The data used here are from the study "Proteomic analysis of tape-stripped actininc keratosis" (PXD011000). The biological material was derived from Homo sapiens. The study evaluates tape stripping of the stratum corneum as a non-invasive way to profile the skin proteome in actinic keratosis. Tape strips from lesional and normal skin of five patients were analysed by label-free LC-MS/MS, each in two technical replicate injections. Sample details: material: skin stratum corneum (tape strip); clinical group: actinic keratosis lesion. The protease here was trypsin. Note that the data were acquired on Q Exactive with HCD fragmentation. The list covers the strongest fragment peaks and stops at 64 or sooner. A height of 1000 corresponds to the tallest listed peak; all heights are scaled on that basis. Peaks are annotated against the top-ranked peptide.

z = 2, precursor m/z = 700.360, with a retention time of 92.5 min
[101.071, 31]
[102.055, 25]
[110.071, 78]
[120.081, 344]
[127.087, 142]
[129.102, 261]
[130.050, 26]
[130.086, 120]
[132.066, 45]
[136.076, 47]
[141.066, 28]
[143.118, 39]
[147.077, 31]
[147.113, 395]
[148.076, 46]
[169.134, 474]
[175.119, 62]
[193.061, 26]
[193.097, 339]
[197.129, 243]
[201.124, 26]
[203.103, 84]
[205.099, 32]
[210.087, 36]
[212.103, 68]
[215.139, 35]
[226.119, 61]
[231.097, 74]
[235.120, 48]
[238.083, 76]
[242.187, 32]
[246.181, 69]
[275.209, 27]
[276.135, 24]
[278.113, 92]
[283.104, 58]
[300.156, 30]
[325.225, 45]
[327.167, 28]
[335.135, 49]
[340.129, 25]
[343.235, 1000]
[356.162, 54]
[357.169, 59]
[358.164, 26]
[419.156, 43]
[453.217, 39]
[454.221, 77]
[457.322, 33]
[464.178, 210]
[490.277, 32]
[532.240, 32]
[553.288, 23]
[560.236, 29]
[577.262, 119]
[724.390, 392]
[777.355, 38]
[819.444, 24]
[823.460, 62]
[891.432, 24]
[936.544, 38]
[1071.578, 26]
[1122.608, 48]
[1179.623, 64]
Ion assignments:
- y1, 175.119
- y4, 490.277
- y6, 724.390
- y7, 823.460
- y8, 936.544
- y10, 1122.608
- y11, 1179.623
- b2, 278.113
- b3, 335.135
- b4, 464.178
- b5, 577.262
- y10-NH3 2+, 553.288
- a1, 193.097
- internal-GEL, 300.156
- imm. E, 102.055
- imm. H, 110.071
- imm. F, 120.081
- imm. Y, 136.076
Peptide: (+57.02)-YGGELVPHFPAR 85%
Chemical formula: C65H94N18O17
Calculated mass: 1398.7044 Da
Bond coverage: 8 of 11
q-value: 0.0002
Species: Homo sapiens
Observed mass: 1398.705 Da
Residues the ladder does not order: P7-H8, F9-A11